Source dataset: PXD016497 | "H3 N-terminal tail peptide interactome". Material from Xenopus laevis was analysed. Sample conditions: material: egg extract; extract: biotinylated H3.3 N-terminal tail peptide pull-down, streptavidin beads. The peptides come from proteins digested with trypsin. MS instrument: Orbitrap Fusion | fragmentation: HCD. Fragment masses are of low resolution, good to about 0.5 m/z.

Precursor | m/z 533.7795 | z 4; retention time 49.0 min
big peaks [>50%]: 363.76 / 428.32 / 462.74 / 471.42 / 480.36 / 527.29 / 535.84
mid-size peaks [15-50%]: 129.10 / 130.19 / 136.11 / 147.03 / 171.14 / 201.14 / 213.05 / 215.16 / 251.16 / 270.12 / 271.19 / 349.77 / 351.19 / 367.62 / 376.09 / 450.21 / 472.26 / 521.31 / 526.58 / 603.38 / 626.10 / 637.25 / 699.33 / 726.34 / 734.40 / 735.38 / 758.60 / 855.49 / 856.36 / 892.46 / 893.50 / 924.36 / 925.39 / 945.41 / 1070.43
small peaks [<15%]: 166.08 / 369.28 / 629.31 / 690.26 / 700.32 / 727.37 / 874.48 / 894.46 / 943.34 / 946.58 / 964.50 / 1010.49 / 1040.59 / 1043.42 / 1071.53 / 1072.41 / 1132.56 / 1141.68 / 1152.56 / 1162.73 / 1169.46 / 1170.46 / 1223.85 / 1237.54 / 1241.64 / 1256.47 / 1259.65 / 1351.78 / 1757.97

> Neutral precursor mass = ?
2131.089 Da, found by subtracting 1.00728 from the m/z and multiplying the difference by 4.

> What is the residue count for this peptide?
Residues: 19.

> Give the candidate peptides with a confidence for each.
RGHVFEESQVAGTPMFIVK
ID confidence: confident

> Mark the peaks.
a1 or y1-H2O 129.10; y1 147.03; b3 351.19; b6²⁺ 363.76; y6²⁺ 367.62; b7²⁺ 428.32; b4 450.21; b9²⁺ 535.84; y5 637.25; b6 726.34; b6+i 727.37; y6 734.40; y6+i 735.38; b7 855.49; y8-H2O 874.48; y8 892.46; b8-H2O 924.36; b8-NH3 925.39; b9 1070.43; b9+i 1071.53; b10-NH3 1152.56; b10 1169.46

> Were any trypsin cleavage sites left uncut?
Missed cleavages: 1; C-terminal to R1.

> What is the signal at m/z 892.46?
The identity of the m/z 892.46 peak is y8: the last 8 residues (GTPMFIVK), charge 1+.